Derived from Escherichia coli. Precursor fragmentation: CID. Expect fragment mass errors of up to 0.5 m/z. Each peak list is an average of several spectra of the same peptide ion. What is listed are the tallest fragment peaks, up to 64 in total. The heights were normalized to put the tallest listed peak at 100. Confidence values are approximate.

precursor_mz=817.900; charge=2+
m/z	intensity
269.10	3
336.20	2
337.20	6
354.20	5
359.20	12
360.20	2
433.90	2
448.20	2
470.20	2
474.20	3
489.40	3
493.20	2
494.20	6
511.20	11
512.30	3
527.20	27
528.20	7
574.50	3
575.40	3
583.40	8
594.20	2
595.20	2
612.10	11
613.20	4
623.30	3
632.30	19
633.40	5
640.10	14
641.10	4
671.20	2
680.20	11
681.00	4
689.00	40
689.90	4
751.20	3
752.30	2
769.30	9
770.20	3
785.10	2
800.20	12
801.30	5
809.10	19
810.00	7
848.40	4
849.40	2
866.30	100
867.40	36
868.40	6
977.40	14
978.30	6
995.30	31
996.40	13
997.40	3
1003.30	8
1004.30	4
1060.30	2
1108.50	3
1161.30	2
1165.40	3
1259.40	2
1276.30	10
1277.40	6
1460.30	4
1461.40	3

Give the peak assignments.
359.20	y3
474.20	y4
575.40	y5
632.30	y6
995.30	y9
1108.50	y10
1165.40	y11
583.40	y11(2+)
689.00	y13(2+)
470.20	b4
527.20	b5
640.10	b6
1003.30	b9
1060.30	b10
1161.30	b11
1276.30	b12
977.40	y9-H2O
623.30	b6-NH3
1259.40	b12-NH3
612.10	a6
680.20	y13-H2O(2+) or y13-NH3(2+)
769.30	y7 or b7
866.30	y8 or b8
809.10	prec-H2O(2+)
360.20	y3 iso1
528.20	b5 iso1
633.40	y6 iso1
641.10	b6 iso1
996.40	y9 iso1
1004.30	b9 iso1
1277.40	b12 iso1

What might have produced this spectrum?
Q(-17.03)FPNGIEPHGTDALR, probability 0.99

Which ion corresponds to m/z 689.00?
Identity of m/z 689.00: y13(2+) - the last 13 residues (PNGIEPHGTDALR), charge 2+.

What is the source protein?
Valine--tRNA ligase (valS, P07118), residues 601 to 615.

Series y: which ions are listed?
y3, y4, y5, y6, y9, y10, y11 and y13.